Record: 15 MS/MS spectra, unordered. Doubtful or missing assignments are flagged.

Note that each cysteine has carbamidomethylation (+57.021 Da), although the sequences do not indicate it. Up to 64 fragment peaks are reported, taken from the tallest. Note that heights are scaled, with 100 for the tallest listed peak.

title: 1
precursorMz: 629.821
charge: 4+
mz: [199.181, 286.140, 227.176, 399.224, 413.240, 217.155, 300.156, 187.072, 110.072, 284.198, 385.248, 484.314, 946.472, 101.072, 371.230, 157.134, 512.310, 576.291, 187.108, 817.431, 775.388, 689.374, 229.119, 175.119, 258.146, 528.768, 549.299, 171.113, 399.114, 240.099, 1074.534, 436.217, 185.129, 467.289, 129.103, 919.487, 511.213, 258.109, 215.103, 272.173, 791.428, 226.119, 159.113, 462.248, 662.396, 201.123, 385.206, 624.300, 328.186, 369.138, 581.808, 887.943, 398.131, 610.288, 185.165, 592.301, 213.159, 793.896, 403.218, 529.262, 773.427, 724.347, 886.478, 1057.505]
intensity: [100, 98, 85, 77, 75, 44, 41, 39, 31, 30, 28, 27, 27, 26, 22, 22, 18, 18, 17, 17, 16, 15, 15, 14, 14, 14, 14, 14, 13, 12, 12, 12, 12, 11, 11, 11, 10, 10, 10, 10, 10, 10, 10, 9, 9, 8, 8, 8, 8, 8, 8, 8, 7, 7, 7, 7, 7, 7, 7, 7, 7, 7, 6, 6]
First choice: QDGDIIVPQHGIEGHQELLSSSR at M+1
ID confidence: probable, 90%
Calculated mass: 2514.2463 Da
Bonds covered: 8 of 22
Measured neutral mass: 2515.255 Da (M+1 peak)
Marked peaks:
101.072: a1
110.072: Imm-H
175.119: y1
398.131: b4-H2O
399.114: b4-NH3
436.217: y4
511.213: b5-H2O
528.768: y9^2+
549.299: y5
592.301: y16^3+
624.300: b6-H2O
724.347: b7-NH3
773.427: y7-H2O
775.388: y14^2+
791.428: y7
887.943: y16^2+
919.487: y8

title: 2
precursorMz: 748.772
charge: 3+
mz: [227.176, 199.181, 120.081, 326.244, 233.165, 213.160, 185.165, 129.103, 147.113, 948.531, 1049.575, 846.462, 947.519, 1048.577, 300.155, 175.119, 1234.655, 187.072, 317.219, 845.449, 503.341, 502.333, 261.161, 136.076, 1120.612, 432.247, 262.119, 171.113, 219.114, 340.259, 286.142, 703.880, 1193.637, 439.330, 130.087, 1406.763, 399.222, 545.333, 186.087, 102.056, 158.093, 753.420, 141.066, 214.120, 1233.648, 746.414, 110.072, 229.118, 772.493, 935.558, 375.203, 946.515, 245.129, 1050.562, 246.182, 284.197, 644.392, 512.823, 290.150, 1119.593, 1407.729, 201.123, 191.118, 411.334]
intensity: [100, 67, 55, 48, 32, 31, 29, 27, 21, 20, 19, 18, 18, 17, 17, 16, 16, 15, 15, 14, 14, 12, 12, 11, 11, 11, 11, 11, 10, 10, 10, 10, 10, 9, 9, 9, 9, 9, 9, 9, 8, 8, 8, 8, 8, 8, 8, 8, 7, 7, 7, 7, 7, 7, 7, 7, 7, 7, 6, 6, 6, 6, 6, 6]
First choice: ILVLLGEVGGVEEYKVIDAVK at M+1
ID confidence: secure, 99%
Calculated mass: 2242.2824 Da
Bonds covered: 14 of 20
Measured neutral mass: 2243.294 Da (M+1 peak)
Marked peaks:
102.056: Imm-E
129.103: y1-H2O
130.087: y1-NH3
136.076: Imm-Y
147.113: y1
199.181: a2
214.120: internal VGG
227.176: b2
246.182: y2
284.197: internal LLG
286.142: internal GEV
300.155: internal LGE
317.219: y3
326.244: b3
399.222: internal LGEV
411.334: a4
432.247: y4
439.330: b4
545.333: y5
644.392: y6
703.880: y13^2+
753.420: y14^2+
772.493: y7
935.558: y8
1193.637: y10
1406.763: y13

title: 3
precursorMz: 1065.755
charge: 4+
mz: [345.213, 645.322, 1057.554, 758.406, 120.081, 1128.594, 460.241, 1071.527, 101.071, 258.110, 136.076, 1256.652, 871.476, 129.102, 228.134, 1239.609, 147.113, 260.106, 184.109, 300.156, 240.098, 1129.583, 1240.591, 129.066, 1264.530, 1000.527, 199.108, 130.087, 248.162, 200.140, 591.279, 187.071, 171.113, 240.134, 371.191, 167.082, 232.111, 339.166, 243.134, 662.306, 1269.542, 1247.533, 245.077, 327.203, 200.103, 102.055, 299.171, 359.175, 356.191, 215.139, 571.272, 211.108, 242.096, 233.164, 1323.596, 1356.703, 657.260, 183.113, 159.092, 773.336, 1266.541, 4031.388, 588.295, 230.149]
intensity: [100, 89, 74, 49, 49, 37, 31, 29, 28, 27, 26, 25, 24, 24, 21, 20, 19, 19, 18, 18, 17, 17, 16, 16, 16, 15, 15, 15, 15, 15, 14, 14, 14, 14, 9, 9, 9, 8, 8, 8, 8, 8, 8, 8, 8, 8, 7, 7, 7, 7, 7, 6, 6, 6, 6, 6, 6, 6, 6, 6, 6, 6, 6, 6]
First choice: QMVDEAKEEGFPTTSDEKEAYFLEQVQAGEILGQDPTK at M+2
ID confidence: favoured, 80%
Could also be: QMVDEAKEEGFPTTSDEKEAYFLEQ(deam)VQAGEILGQDPTK at M+1 [outside chance, 5%]
Measured neutral mass: 4258.991 Da (M+2 peak)
Marked peaks, taking the likeliest candidate:
101.071: a1
102.055: Imm-E
120.081: Imm-F
129.066: internal AG
129.102: y1-H2O
130.087: y1-NH3
136.076: Imm-Y
147.113: y1
171.113: internal LG
187.071: internal EG
199.108: internal PT
200.103: internal QA
200.140: internal AK
215.139: internal LE-CO
228.134: internal QV
230.149: y2-H2O
232.111: a2
240.098: internal EQ-H2O
242.096: b2-H2O
243.134: internal LE
245.077: internal DE
248.162: y2
258.110: internal EQ
260.106: b2
299.171: internal VQA
300.156: internal PTT
327.203: y3-H2O
345.213: y3
356.191: internal QVQ
359.175: b3
371.191: y7-NH3^2+
460.241: y4
571.272: y5-NH3
588.295: y5
645.322: y6
657.260: b6-NH3
758.406: y7
1000.527: y9
1057.554: y10
1128.594: y11
1239.609: y12-NH3
1247.533: b11-NH3
1256.652: y12
1323.596: b23^2+

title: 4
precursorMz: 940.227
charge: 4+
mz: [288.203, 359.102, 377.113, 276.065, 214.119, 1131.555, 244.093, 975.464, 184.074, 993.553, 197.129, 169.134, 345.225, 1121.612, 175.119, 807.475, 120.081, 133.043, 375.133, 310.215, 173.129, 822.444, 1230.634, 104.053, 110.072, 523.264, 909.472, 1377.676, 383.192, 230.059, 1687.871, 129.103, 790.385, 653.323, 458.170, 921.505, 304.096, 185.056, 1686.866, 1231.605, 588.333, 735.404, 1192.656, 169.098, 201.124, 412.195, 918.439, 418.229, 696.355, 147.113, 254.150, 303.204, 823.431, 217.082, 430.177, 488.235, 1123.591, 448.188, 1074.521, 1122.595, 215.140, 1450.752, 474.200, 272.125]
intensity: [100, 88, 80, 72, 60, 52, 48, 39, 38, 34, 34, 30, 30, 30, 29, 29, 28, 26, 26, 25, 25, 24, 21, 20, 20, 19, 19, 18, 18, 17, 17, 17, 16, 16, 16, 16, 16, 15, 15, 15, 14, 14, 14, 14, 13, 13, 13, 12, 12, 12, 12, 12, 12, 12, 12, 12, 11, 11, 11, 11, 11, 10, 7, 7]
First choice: CDTVGDMVGTIVSIVHATNVPVLFVGVGQHYSDLR at M+2
ID confidence: uncertain, 60%
Could also be: CDTVGDMVGTIVSIVHATN(deam)VPVLFVGVGQHYSDLR at M+1 [outside chance, 30%]
Measured neutral mass: 3756.879 Da (M+2 peak)
Marked peaks, taking the likeliest candidate:
104.053: Imm-M
110.072: Imm-H
120.081: Imm-F
133.043: a1
169.134: internal VP-CO
173.129: internal TV-CO
175.119: y1
197.129: internal VP
201.124: internal TV
214.119: internal NV
215.140: internal TI
217.082: internal DT
272.125: internal VGD
276.065: b2
288.203: y2
304.096: internal GDM
310.215: internal PVL
359.102: b3-H2O
377.113: b3
458.170: b4-H2O
488.235: y8^2+
653.323: y5
790.385: y6
918.439: y7
975.464: y8
1131.555: y10
1230.634: y11

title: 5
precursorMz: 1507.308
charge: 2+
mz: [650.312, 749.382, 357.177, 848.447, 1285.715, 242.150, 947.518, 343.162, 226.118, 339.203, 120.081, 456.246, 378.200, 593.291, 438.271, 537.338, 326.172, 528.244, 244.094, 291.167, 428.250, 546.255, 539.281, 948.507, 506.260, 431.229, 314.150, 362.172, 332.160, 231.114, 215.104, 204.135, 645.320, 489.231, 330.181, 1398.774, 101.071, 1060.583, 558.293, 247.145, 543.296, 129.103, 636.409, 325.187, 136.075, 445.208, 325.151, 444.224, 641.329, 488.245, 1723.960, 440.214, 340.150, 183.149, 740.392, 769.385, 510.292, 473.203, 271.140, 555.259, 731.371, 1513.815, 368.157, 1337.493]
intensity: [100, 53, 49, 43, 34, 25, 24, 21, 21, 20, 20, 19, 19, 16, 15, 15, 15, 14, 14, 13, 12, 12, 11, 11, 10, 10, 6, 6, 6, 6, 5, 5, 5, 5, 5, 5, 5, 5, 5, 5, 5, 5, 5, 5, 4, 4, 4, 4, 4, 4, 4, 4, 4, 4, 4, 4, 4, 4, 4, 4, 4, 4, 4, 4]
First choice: LQDVFTTVGVNNPIDLPQIVVVGSQSSGK at M+2
ID confidence: favoured, 70%
Could also be: LQDVFTTVGVN(deam)NPIDLPQIVVVGSQSSGK at M+1 [outside chance, 20%]; LQDVFTTVGVNN(deam)PIDLPQIVVVGSQSSGK at M+1 [outside chance, 10%]
Measured neutral mass: 3012.601 Da (M+2 peak)
Marked peaks, taking the likeliest candidate:
101.071: Imm-Q
120.081: Imm-F
129.103: y1-H2O
204.135: y2
215.104: internal DV
226.118: internal PQ
242.150: b2
244.094: internal QD
247.145: internal VF
271.140: internal GVN
291.167: y3
325.187: internal NPI
326.172: internal PID
339.203: internal LPQ
340.150: b3-NH3
343.162: internal QDV
357.177: b3
362.172: internal DVF
378.200: y4
428.250: a4
438.271: internal PQIV
440.214: internal NPID
456.246: b4
488.245: y5-H2O
489.231: y5-NH3
506.260: y5
537.338: internal PQIVV
593.291: y6
636.409: internal PQIVVV
650.312: y7
731.371: y8-H2O
749.382: y8
848.447: y9
947.518: y10
1060.583: b10
1285.715: y13
1513.815: y15
1723.960: y17

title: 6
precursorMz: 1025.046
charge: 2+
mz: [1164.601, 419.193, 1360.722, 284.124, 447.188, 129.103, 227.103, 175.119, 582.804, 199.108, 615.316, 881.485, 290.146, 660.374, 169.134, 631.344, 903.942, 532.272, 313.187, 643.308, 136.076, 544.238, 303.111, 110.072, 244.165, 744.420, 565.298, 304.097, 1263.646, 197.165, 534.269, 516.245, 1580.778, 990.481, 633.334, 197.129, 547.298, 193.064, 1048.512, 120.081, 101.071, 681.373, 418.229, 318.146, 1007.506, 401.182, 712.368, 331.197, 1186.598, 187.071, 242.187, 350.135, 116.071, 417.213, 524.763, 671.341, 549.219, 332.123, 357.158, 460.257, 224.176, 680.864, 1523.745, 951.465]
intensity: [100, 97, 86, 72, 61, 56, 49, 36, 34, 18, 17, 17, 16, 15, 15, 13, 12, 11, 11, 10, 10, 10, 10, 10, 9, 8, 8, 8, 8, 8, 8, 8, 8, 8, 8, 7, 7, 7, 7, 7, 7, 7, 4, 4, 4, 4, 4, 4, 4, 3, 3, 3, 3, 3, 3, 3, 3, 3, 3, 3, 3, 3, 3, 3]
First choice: KIPEGYPVPGEHIVIEDR at M+1
ID confidence: secure, 99%
Calculated mass: 2047.0738 Da
Bonds covered: 10 of 17
Measured neutral mass: 2048.077 Da (M+1 peak)
Marked peaks:
110.072: Imm-H
136.076: Imm-Y
169.134: internal PV-CO
175.119: y1
187.071: internal EG
197.129: internal PV
199.108: internal PE-CO
224.176: b2-H2O
227.103: internal PE
242.187: b2
284.124: internal PEG
290.146: y2
318.146: internal GYP
332.123: internal EGY-H2O
350.135: internal EGY
401.182: y3-H2O
417.213: internal GYPV
419.193: y3
447.188: internal PEGY
532.272: y4
534.269: internal PGEHI
544.238: internal PEGYP
582.804: y10^2+
631.344: y5
633.334: internal PGEHIV
643.308: internal PEGYPV
671.341: b6-NH3
680.864: y12^2+
744.420: y6
881.485: y7
1164.601: y10
1360.722: y12

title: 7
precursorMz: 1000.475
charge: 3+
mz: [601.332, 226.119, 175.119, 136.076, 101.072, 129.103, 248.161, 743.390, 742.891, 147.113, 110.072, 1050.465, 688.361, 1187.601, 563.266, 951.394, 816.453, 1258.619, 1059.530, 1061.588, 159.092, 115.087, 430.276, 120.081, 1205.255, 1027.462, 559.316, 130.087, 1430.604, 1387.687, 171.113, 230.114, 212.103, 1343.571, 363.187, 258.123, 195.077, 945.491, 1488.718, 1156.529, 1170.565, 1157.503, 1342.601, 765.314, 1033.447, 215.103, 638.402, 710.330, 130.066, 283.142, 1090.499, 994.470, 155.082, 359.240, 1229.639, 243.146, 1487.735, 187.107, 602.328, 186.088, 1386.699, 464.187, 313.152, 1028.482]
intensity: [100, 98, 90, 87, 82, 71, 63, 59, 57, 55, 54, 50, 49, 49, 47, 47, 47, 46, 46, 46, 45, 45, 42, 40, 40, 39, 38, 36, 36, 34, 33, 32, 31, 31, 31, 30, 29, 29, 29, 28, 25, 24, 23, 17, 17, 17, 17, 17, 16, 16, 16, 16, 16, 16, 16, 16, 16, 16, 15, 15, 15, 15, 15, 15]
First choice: NPDHTEAWVYLGQTQAQNEKEEAAIR at M+1
ID confidence: uncertain, 40%
Could also be: NPDHTEAWVYLGQ(deam)TQAQNEKEEAAIR [outside chance, 35%]; NPDHTEAWVYLGQTQ(deam)AQNEKEEAAIR [outside chance, 20%]
Measured neutral mass: 2998.403 Da (M+1 peak)
Marked peaks, taking the likeliest candidate:
101.072: Imm-Q
110.072: Imm-H
136.076: Imm-Y
159.092: Imm-W
171.113: internal LG
175.119: y1
186.088: internal GQ
195.077: b2-NH3
212.103: b2
230.114: internal QT
258.123: internal AW
359.240: y3
430.276: y4
464.187: b4
559.316: y5
688.361: y6
765.314: b7
816.453: y7
945.491: y8
951.394: b8
994.470: parent-NH3^3+
1027.462: b18^2+
1033.447: b9-NH3
1050.465: b9
1059.530: y9
1170.565: y10-NH3
1187.601: y10
1258.619: y11
1386.699: y12
1487.735: y13

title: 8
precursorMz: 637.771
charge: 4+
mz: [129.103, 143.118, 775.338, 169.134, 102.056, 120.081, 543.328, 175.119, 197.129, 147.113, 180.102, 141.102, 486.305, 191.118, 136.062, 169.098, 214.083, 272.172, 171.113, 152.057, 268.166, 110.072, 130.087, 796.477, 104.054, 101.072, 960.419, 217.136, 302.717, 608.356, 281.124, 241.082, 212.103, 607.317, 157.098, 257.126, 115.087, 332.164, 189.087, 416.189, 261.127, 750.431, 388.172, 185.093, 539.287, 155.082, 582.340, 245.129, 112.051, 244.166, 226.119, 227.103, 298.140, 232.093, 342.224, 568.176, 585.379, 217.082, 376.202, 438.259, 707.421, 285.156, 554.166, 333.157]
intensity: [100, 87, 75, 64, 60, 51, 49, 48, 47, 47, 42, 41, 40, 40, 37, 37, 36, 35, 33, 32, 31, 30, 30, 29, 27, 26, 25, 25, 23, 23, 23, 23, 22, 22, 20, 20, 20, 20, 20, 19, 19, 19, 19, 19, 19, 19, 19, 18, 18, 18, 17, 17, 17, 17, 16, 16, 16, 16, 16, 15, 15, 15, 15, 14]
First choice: LM(ox)AATQEES(ph)DEEMEDAKPNGKK at M+1
ID confidence: outside chance, 35%
Could also be: LM(ox)AAT(ph)QEESDEEMEDAKPNGKK at M+1 [outside chance, 15%]; something unlisted [uncertain, 50%]
Measured neutral mass: 2547.055 Da (M+1 peak)
Marked peaks, taking the likeliest candidate:
101.072: Imm-Q
102.056: Imm-E
104.054: Imm-M
129.103: y1-H2O
130.087: y1-NH3
147.113: y1
197.129: b2-CH4SO
261.127: b2
268.166: b3-CH4SO
332.164: b3
543.328: y5

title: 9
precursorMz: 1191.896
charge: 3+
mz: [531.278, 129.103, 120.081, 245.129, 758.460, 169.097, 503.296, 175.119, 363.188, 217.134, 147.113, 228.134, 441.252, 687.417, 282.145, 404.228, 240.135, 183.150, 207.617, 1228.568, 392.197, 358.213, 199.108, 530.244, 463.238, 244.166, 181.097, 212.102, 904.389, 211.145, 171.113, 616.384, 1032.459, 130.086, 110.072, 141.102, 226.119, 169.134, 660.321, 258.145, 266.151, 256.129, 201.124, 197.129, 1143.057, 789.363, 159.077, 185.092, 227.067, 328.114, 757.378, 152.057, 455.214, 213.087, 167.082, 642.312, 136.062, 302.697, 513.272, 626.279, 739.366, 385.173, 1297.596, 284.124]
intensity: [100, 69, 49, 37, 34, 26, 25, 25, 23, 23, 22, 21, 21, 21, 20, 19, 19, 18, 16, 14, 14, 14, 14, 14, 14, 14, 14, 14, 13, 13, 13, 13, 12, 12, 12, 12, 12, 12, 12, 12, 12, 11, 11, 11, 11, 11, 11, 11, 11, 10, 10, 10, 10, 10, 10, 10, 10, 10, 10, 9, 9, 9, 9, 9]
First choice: INPTTTEPFFAPFLTLNSSVS(ph)PVQDEEPASEK at M+1
ID confidence: favoured, 75%
Could also be: INPTTTEPFFAPFLTLNSS(ph)VSPVQDEEPASEK at M+1 [outside chance, 5%]; something unlisted [outside chance, 20%]
Measured neutral mass: 3572.666 Da (M+1 peak)
Marked peaks, taking the likeliest candidate:
120.081: Imm-F
129.103: y1-H2O
130.086: y1-NH3
147.113: y1
228.134: b2
256.129: internal PAS
258.145: y2-H2O
358.213: internal PFL
363.188: y3
385.173: internal EPAS
392.197: internal PFF
463.238: internal PFFA
513.272: y5-H2O
530.244: internal PTTTE
531.278: y5
642.312: y6-H2O
660.321: y6
739.366: b7-H2O
757.378: b7
789.363: y7
904.389: y8
1032.459: y9
1228.568: y11
1297.596: y12-H3PO4

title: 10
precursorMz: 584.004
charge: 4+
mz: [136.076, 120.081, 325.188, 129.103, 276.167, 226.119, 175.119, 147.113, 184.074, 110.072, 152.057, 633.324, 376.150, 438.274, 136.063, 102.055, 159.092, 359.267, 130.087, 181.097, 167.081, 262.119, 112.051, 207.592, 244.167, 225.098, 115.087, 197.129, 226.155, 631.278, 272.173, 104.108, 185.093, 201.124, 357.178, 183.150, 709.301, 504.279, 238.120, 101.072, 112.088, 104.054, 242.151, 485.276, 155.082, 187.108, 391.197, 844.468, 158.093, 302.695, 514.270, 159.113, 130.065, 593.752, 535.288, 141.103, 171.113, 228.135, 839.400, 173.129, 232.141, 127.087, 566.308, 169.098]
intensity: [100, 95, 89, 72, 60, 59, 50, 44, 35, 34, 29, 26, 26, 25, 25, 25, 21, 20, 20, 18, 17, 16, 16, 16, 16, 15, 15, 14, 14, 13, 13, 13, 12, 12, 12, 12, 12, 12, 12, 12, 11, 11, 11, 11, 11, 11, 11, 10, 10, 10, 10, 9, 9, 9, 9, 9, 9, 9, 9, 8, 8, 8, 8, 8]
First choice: PYDPSALS(ph)DEEAASSVELDTR at M+1
ID confidence: uncertain, 50%
Could also be: PYDPSALSDEEAAS(ph)SVELDTR at M+1 [outside chance, 15%]; PYDPS(ph)ALSDEEAASSVELDTR at M+1 [outside chance, 10%]; PYDPSALSDEEAASS(ph)VELDTR at M+1 [outside chance, 10%]
Measured neutral mass: 2331.987 Da (M+1 peak)
Marked peaks, taking the likeliest candidate:
102.055: Imm-E
112.088: Imm-R-NH3
136.076: Imm-Y
158.093: y1-NH3
175.119: y1
276.167: y2
376.150: b3
391.197: y3
504.279: y4
631.278: b6
633.324: y5

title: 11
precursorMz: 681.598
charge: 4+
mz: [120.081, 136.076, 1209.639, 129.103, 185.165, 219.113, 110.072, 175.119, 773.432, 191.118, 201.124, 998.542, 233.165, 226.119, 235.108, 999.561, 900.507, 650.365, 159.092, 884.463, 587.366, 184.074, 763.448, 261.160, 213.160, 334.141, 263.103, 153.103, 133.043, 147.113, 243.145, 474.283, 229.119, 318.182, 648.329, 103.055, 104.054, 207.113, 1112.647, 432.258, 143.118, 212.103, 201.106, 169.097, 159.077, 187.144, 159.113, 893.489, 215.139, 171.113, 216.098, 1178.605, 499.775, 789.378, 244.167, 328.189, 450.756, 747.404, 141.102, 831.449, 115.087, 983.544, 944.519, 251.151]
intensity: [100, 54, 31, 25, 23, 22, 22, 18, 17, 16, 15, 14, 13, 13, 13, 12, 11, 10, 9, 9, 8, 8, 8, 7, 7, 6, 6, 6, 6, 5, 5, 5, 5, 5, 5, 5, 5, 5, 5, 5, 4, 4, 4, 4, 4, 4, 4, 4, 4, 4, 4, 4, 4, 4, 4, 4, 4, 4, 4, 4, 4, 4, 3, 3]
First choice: LVDFADAGYFATNKPNPQGEIWLR at M+1
ID confidence: probable, 85%
Could also be: something unlisted [outside chance, 15%]
Calculated mass: 2721.3551 Da
Bonds covered: 9 of 23
Measured neutral mass: 2722.363 Da (M+1 peak)
Marked peaks:
120.081: Imm-F
136.076: Imm-Y
159.092: Imm-W
175.119: y1
185.165: a2
191.118: internal FA-CO
212.103: internal PN
213.160: b2
216.098: internal TN
219.113: internal FA
226.119: internal PQ
235.108: internal DF-CO
243.145: internal NK
263.103: internal DF
328.189: b3
334.141: internal DFA
474.283: y3
499.775: y8^2+
587.366: y4
773.432: y6
789.378: b8
884.463: y7-NH3
998.542: y8
1209.639: y10

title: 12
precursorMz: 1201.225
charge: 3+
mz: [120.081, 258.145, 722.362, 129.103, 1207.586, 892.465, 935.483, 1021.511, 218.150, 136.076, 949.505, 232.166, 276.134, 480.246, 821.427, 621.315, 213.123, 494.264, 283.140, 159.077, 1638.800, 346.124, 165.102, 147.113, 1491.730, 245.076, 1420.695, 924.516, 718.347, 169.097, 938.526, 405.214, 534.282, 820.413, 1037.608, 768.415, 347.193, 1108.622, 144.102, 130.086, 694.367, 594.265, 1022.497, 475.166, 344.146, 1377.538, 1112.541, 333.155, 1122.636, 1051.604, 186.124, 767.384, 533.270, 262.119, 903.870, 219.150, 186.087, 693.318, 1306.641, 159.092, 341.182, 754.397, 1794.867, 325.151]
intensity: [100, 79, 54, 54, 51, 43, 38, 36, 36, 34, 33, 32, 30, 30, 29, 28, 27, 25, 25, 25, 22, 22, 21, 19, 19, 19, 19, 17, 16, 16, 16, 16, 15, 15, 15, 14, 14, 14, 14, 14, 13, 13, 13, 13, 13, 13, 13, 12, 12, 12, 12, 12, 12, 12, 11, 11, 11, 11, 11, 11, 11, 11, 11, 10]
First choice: TGVFQGGENDEENPANFGVFANVWEAVTSACRK at M+1
ID confidence: probable, 95%
Calculated mass: 3599.6376 Da
Bonds covered: 18 of 32
Measured neutral mass: 3600.653 Da (M+1 peak)
Marked peaks:
120.081: Imm-F
129.103: y1-H2O
130.086: y1-NH3
147.113: y1
159.077: b2
159.092: Imm-W
169.097: internal PA
186.087: internal QG
245.076: internal DE
258.145: b3
262.119: internal NF
276.134: internal FQ
283.140: internal NPA
333.155: internal FQG
405.214: b4
533.270: b5
534.282: y4
621.315: y5
722.362: y6
821.427: y7
892.465: y8
1021.511: y9
1112.541: y20^2+
1207.586: y10
1306.641: y11
1377.538: b13
1420.695: y12
1491.730: y13
1638.800: y14
1794.867: y16

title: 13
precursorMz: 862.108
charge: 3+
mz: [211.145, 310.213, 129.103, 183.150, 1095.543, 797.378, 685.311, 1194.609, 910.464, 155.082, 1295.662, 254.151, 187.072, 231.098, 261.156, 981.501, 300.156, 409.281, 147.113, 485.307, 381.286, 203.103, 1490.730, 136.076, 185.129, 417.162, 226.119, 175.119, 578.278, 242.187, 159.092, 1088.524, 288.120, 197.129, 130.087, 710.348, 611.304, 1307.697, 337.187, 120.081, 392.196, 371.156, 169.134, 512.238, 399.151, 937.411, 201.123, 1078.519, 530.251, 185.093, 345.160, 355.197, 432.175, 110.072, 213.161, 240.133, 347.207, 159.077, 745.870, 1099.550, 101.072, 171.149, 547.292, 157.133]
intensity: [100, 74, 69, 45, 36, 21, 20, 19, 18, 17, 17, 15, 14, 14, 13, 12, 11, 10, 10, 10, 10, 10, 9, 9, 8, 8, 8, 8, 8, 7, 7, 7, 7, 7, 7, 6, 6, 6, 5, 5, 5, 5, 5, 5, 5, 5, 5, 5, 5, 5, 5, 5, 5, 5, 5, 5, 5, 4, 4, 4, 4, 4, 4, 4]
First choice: PLVVPGVTTNDPTVQKTEEWMNK at M+1
ID confidence: uncertain, 60%
Could also be: PLVVPGVTTN(deam)DPTVQKTEEWMNK [outside chance, 30%]
Measured neutral mass: 2583.302 Da (M+1 peak)
Marked peaks, taking the likeliest candidate:
101.072: Imm-Q
129.103: y1-H2O
130.087: y1-NH3
147.113: y1
159.092: Imm-W
183.150: a2
211.145: b2
254.151: internal VPG
261.156: y2
310.213: b3
345.160: y5-H2O^2+
355.197: internal PGVT
381.286: a4
392.196: y3
409.281: b4
432.175: internal TTND
578.278: y4
745.870: y12^2+
937.411: y7
1490.730: y12

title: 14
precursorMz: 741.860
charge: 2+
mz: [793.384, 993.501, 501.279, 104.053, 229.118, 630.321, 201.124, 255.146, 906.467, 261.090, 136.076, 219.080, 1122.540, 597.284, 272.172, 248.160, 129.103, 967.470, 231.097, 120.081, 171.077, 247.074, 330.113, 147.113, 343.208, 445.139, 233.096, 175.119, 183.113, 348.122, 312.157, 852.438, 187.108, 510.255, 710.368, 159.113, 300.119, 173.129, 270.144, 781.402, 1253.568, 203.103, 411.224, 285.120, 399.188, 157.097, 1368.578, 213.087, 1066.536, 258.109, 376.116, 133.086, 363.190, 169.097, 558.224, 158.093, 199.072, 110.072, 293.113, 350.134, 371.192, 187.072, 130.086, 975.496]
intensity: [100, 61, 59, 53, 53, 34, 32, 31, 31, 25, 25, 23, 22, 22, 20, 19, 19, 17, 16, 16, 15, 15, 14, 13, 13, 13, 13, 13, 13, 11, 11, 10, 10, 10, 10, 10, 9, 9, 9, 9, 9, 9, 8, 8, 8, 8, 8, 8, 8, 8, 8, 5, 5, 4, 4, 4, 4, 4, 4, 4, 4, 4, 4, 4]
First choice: IDMESIYEGTAPR at M+1
ID confidence: probable, 90%
Calculated mass: 1480.6868 Da
Bonds covered: 10 of 12
Measured neutral mass: 1481.705 Da (M+1 peak)
Marked peaks:
104.053: Imm-M
136.076: Imm-Y
158.093: y1-NH3
169.097: internal AP
175.119: y1
187.072: internal EG
201.124: a2
219.080: internal DM-CO
229.118: b2
233.096: internal ME-CO
247.074: internal DM
255.146: y2-NH3
261.090: internal ME
270.144: internal TAP
272.172: y2
293.113: internal YE
330.113: internal MES-H2O
343.208: y3
348.122: internal MES
350.134: internal YEG
376.116: internal DME
501.279: y5
558.224: b5-H2O
630.321: y6
793.384: y7
906.467: y8
975.496: y9-H2O
993.501: y9
1122.540: y10

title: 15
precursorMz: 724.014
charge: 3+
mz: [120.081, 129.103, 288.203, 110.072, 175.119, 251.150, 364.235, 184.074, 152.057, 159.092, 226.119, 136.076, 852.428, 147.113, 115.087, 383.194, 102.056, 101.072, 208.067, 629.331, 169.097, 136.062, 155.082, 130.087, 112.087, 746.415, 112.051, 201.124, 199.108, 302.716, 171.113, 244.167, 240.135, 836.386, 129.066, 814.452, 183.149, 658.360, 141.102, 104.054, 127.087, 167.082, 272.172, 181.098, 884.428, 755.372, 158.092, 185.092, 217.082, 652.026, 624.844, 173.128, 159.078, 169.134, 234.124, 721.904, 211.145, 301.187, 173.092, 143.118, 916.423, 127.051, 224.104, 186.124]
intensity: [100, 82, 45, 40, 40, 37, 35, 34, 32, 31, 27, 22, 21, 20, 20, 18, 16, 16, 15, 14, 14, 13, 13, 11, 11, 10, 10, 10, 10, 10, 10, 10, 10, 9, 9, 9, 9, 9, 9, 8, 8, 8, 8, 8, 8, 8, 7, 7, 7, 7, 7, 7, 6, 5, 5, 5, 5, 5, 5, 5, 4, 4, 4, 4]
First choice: IHIPGLDPQFTPGS(ph)PEDIR at M+1
ID confidence: uncertain, 50%
Could also be: IHIPGLDPQFT(ph)PGSPEDIR at M+1 [outside chance, 15%]; something unlisted [outside chance, 35%]
Measured neutral mass: 2169.020 Da (M+1 peak)
Marked peaks, taking the likeliest candidate:
101.072: Imm-Q
102.056: Imm-E
110.072: Imm-H
112.087: Imm-R-NH3
120.081: Imm-F
158.092: y1-NH3
175.119: y1
251.150: b2
288.203: y2
364.235: b3
383.194: internal PGLD
629.331: y5
746.415: b7
755.372: y7-H3PO4
852.428: y8-H3PO4

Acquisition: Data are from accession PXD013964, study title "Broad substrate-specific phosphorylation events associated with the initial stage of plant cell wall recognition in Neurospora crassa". Species sampled: Neurospora crassa. Proteins were cut into peptides with trypsin. Acquisition was done on Q Exactive.